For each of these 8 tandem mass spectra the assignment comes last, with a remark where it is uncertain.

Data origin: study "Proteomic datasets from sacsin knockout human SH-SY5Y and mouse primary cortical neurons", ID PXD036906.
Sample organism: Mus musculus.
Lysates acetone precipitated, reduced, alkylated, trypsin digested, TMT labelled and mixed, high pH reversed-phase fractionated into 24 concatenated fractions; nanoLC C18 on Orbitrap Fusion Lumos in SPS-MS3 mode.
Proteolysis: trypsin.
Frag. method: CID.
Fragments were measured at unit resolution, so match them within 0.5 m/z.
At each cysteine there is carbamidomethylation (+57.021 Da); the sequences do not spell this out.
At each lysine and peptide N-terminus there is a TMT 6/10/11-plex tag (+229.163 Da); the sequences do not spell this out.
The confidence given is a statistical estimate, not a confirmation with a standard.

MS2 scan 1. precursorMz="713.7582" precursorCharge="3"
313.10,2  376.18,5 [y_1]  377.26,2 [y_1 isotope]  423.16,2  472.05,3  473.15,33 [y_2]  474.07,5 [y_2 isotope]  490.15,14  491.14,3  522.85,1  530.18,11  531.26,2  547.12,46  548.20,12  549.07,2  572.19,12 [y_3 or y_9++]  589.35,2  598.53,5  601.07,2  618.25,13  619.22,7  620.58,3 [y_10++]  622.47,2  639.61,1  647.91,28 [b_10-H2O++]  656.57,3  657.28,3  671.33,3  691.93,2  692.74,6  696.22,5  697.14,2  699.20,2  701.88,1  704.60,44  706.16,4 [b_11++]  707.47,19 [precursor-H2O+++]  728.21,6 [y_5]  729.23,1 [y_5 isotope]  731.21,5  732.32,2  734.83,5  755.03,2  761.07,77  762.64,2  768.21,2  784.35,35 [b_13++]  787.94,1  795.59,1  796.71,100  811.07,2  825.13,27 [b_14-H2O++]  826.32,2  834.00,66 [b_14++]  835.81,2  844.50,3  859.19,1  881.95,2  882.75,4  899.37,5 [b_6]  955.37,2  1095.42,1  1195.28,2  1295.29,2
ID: ITVQVEPVCGVGVVPK (90%)

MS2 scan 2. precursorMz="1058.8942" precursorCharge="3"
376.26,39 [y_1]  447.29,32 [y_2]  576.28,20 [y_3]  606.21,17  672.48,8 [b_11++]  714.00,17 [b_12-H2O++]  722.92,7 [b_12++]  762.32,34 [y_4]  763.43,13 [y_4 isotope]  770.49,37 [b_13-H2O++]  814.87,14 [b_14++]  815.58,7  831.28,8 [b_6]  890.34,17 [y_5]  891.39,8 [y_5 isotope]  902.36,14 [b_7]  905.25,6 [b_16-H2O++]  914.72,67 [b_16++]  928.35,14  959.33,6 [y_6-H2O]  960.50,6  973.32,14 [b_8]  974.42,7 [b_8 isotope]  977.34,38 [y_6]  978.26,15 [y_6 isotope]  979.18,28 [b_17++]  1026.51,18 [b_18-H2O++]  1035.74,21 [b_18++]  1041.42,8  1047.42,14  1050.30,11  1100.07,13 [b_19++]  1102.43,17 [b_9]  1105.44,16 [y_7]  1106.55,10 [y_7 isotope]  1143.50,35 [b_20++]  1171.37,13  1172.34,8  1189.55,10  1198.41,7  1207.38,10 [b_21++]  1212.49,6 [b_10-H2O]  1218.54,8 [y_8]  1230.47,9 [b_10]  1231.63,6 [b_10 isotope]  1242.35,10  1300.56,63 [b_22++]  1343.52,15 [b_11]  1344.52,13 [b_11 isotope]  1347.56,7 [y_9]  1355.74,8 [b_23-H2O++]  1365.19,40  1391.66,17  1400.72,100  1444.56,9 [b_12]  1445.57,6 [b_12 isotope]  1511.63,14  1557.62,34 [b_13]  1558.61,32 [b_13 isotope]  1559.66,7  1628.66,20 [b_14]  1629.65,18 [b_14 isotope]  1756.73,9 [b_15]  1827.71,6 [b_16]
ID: VSTDQAAAEQLTLAQAELQSQWEAK (99%)

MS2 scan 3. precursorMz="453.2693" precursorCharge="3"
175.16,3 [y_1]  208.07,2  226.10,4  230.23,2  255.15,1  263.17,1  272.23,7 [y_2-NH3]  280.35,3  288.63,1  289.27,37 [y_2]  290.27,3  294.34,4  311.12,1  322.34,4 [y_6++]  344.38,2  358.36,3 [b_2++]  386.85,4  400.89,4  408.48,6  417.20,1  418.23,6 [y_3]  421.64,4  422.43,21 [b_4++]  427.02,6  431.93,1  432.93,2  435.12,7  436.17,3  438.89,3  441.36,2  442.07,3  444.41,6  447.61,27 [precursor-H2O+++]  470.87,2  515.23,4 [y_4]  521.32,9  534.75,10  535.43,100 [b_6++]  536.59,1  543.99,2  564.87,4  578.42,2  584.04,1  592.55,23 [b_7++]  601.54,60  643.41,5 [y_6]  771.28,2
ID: KQGAPENR (98%)

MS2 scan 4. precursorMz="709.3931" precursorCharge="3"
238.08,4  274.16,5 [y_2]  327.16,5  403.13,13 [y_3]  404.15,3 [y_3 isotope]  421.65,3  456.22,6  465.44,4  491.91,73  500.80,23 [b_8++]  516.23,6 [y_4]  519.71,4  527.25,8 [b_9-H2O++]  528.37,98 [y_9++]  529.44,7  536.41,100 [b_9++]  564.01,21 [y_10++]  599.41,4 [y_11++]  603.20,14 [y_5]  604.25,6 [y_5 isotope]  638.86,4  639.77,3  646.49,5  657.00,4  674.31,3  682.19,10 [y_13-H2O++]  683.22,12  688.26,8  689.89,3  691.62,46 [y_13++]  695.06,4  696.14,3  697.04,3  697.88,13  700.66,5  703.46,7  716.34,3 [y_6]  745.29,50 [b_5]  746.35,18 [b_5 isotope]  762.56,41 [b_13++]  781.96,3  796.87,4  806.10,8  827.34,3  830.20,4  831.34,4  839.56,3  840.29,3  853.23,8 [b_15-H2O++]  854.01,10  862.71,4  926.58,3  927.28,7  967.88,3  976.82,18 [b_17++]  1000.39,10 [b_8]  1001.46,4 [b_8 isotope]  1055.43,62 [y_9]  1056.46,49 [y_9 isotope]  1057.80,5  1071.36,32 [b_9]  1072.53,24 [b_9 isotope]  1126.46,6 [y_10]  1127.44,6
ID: TLSDVPSAAPQNLSLEVR (99%)

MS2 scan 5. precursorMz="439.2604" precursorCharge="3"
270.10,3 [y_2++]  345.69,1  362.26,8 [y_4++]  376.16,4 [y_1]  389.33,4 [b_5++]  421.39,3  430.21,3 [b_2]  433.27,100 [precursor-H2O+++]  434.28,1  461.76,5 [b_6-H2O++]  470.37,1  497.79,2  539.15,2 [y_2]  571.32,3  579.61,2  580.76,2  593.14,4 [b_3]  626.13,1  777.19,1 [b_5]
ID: SLYPSYK (99%)

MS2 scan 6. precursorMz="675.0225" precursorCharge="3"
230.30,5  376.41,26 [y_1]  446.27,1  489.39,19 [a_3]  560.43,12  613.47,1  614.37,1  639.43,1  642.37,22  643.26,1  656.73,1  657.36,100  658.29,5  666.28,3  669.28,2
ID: ESAVHTEAYQNTSK (60%)

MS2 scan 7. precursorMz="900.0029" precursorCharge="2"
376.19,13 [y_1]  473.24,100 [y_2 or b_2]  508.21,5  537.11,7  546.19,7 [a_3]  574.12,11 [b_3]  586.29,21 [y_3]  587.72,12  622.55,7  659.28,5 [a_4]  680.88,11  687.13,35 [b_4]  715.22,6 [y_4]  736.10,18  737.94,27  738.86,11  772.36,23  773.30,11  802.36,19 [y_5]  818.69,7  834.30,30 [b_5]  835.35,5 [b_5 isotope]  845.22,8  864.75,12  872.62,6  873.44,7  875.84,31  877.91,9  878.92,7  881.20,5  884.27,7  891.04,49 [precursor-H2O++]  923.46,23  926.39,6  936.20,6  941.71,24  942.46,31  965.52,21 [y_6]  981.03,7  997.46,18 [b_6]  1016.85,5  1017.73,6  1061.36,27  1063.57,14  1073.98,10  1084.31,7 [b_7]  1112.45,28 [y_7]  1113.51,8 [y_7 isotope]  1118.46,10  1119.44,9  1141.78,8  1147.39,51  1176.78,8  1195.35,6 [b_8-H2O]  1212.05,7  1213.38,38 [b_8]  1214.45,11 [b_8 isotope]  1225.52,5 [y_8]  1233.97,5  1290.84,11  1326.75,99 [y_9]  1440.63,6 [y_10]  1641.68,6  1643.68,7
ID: ENTLFYSEIPK (99%)

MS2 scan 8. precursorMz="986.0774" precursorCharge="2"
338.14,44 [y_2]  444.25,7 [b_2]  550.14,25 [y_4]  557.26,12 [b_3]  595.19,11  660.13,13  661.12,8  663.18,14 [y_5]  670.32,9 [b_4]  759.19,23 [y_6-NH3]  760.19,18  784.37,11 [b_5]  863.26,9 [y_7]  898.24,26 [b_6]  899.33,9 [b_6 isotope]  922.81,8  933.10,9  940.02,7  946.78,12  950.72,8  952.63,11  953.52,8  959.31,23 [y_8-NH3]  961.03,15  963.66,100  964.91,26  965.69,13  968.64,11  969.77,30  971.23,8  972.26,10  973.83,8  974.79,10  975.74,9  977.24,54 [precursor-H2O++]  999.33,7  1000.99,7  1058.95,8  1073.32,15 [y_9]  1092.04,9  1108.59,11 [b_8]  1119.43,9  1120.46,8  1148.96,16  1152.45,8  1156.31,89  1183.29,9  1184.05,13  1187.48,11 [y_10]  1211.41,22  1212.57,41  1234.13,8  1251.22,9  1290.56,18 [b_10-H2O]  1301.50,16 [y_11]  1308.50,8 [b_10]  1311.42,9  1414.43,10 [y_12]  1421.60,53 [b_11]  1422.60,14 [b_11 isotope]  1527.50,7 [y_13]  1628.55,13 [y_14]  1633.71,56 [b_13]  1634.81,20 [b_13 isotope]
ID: LTLLNNPLSIIPDYR (99%)